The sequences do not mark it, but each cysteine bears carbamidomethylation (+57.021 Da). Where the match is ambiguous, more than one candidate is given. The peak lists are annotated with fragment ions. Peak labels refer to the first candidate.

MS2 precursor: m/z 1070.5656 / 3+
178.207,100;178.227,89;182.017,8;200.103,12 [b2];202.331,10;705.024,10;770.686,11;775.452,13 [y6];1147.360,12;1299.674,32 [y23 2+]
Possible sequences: {"AQIADLPAGSSGNILVELDEAQK[GG]PYLVQR": "60%"}

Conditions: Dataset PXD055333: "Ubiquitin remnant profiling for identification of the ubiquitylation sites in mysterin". The sample analysed here came from Homo sapiens. Digestion enzyme: trypsin. Recorded with HCD fragmentation (instrument: Orbitrap Fusion Lumos).